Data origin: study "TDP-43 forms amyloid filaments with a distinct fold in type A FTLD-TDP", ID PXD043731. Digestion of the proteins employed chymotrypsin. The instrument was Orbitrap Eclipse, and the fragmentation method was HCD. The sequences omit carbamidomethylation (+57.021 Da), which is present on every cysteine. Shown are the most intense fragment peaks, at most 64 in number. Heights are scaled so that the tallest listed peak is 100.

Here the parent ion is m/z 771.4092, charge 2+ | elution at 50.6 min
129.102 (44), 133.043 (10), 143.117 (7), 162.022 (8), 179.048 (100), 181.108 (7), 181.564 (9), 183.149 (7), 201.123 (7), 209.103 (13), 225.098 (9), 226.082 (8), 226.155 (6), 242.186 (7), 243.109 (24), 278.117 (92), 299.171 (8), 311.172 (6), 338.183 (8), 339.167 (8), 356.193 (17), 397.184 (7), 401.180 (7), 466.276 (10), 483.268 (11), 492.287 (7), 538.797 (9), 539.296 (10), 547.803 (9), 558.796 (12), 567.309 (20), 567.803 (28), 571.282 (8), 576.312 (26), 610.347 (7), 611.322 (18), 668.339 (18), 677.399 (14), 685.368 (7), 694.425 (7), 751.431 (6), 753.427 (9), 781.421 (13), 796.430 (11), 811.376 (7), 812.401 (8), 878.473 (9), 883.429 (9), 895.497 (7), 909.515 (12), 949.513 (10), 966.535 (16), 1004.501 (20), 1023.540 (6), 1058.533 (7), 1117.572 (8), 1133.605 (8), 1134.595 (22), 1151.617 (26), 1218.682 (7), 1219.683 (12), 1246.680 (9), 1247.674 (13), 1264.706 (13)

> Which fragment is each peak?
179.05 y1; 278.12 y2; 567.80 b12-NH3^2+; 576.31 b12^2+; 1151.62 b12; 243.11 b2; 1134.60 b12-NH3; 567.31 b12-H2O^2+; 356.19 b3; 966.54 b10; 677.40 b6-NH3; 1247.67 b13-NH3; 1264.71 b13; 133.04 imm(C(cam)); 539.30 b11-H2O^2+ iso1; 466.28 b4-H2O; 949.51 b10-NH3; 878.47 b9-NH3; 538.80 b11-H2O^2+; 225.10 b2-H2O; 1246.68 b13-H2O; 547.80 b11^2+; 1133.61 b12-H2O; 339.17 b3-NH3; 226.08 b2-NH3; 338.18 b3-H2O; 299.17 internal QGI; 694.43 b6; 1058.53 y11; 895.50 b9; 242.19 internal LK; 226.16 internal KP

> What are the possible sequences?
QNLKPIGSGAQGIVC
Certainty: 0.99

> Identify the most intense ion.
The ion y1 gives the peak at m/z 179.048; it corresponds to the last residue (C), charge 1+.

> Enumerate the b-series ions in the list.
b2, b3, b6, b9, b10, b11, b12 and b13.

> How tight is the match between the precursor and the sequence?
From the calculated m/z, 771.4089, an error of +0.4 ppm follows.

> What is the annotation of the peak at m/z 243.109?
The peak at m/z 243.109 is the ion b2, which here means the first 2 residues (QN), charge 1+.